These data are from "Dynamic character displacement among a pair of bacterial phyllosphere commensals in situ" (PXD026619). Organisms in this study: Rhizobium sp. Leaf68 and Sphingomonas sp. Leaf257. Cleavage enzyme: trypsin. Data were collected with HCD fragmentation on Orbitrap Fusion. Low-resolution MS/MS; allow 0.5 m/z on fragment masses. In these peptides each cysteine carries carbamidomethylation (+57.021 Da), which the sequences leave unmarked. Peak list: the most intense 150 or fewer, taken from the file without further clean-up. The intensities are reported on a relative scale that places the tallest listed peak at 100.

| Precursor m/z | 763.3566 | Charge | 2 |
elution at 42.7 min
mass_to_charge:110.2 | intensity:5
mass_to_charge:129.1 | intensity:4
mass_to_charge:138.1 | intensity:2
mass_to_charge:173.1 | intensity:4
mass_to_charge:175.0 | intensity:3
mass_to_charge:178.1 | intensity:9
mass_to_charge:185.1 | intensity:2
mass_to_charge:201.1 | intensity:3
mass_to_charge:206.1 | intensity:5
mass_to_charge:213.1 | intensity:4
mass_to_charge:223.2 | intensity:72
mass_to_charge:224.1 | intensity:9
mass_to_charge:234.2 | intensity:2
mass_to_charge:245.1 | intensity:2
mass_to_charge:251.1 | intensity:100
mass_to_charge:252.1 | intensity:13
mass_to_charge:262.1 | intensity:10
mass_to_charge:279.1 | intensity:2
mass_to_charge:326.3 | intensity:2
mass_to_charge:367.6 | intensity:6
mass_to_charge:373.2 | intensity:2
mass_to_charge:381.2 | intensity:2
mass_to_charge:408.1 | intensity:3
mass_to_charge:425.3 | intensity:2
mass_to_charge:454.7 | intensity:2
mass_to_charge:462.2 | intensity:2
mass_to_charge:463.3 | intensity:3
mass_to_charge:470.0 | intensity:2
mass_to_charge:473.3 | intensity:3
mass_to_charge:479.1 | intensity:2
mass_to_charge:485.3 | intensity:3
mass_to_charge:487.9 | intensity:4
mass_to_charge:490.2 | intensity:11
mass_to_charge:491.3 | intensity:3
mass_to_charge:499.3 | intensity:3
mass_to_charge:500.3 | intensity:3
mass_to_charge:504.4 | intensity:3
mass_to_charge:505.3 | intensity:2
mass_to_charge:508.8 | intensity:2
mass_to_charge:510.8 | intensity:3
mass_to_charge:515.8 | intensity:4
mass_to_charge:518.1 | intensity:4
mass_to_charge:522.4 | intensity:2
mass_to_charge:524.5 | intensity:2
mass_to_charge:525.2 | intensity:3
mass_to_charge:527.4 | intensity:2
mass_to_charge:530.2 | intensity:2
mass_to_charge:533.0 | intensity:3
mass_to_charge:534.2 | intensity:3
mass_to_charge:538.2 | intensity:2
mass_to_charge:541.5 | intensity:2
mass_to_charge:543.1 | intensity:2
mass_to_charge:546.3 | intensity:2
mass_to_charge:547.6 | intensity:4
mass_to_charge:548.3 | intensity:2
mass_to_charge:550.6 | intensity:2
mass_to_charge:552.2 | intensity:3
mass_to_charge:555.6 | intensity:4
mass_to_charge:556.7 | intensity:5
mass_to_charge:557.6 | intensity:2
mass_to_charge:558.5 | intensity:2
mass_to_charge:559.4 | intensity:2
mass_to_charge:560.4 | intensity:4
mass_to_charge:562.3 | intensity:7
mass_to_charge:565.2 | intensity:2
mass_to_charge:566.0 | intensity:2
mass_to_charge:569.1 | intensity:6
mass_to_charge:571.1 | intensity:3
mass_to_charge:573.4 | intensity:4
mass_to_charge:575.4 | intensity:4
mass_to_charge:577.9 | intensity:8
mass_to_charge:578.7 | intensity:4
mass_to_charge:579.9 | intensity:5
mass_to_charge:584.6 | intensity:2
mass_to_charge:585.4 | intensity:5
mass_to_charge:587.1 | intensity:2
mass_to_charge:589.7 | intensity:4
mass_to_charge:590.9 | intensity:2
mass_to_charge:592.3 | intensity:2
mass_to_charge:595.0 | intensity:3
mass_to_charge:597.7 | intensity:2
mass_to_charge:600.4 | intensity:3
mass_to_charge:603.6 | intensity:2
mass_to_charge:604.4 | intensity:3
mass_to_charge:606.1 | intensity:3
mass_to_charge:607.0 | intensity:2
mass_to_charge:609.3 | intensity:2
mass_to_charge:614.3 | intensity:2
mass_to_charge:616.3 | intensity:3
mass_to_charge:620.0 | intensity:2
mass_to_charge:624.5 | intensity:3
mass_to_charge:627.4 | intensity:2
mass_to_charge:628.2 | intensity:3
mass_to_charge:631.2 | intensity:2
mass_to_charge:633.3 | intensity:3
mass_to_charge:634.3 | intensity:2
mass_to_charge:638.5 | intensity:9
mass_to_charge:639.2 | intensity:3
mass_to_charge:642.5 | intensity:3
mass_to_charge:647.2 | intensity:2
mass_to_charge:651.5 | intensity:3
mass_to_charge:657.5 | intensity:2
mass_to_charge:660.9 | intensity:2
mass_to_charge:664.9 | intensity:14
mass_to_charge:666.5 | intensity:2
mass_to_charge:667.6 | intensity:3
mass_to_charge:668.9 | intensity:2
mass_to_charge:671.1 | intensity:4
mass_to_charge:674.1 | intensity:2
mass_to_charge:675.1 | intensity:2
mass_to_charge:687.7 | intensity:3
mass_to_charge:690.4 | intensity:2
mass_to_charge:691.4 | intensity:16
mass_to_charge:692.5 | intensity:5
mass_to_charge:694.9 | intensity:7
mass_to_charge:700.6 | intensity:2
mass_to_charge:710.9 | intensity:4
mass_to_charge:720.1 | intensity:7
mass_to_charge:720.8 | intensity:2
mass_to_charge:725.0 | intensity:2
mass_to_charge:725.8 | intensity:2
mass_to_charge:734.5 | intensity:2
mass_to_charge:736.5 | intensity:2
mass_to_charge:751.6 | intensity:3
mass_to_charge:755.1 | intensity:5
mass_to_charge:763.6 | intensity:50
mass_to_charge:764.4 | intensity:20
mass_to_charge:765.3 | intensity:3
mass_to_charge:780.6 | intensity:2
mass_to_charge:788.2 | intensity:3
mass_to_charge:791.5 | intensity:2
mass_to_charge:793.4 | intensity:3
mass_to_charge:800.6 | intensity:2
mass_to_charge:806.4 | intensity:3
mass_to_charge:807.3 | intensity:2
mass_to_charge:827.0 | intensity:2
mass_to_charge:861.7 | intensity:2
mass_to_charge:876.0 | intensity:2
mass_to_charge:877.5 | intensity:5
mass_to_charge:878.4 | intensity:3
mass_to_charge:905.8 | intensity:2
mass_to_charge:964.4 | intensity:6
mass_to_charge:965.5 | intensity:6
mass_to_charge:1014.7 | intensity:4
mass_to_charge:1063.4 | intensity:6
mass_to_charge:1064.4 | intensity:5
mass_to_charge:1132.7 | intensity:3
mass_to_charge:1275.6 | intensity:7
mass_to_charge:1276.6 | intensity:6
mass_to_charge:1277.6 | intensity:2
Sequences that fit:
1. HLPDVSADGELCGR, 0.99
Monoisotopic mass: 1524.6991 Da; Explained intensity: 33%; Bond coverage: 6 of 13; Order taken from the database: H1-L2, P3-D4, A7-D8, G9-E10, L11-R14
Peak assignments:
a2: 223.2
b2: 251.1
b4: 463.3
y4: 505.3
b5: 562.3
y5-H2O: 616.3
y12++: 638.5
y6: 691.4
y6 isotope: 692.5
y8: 877.5
y8 isotope: 878.4
y9: 964.4
y10: 1063.4
y10 isotope: 1064.4
y12: 1275.6